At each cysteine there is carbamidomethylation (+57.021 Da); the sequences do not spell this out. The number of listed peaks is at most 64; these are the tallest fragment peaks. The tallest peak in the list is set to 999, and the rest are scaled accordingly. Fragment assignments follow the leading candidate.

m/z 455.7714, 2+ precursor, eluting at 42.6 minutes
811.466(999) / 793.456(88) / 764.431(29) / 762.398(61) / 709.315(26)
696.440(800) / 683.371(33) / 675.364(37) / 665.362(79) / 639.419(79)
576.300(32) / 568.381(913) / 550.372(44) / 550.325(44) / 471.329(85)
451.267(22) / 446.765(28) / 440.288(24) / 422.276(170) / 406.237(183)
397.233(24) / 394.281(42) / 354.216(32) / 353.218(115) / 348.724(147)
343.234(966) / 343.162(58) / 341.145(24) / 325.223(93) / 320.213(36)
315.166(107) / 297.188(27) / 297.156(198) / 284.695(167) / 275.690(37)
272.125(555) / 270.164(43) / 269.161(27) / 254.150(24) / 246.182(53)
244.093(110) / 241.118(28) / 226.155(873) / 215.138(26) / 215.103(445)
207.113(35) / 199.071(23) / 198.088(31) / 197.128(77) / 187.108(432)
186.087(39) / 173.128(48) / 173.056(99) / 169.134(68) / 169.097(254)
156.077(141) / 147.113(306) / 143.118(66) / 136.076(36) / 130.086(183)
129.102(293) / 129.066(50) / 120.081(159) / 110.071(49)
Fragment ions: y1 (147.113), y2 (246.182), y3 (343.234), y4 (471.329), y5 (568.381), y5++ (284.695), y6 (639.419), y6++ (320.213), y7 (696.440), y7++ (348.724), y8 (811.466), y8++ (406.237), b2 (215.103), b3 (272.125), b4 (343.162), b7 (665.362), b8 (764.431), y1-H2O (129.102), y1-NH3 (130.086), y3-H2O (325.223), y8-H2O (793.456), y8-H2O++ (397.233), a2 (187.108), a4 (315.166), p-H2O++ (446.765), int(GA) (129.066), int(AP) (169.097), int(PV-CO) (169.134), int(DG) (173.056), int(PV) (197.128), int(PK) (226.155), int(DGA) (244.093), int(DGAP) (341.145), int(GAPK) (354.216), int(PKPV) (422.276)
Best candidate: VDGAPKPVK [almost certain, 99%]
Modifications: none
Molecular formula: C41H71N11O12
Monoisotopic mass: 909.5284 Da
Precursor mass error: -0.1 ppm
Share of listed intensity explained: 85%
Bond coverage: 8 of 8
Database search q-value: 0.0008
Taxon: Dehalobacter restrictus
Neutral mass: 909.528 Da

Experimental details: Digest: trypsin. The mass spectrometer used was Orbitrap Exploris 480, with HCD as the fragmentation method.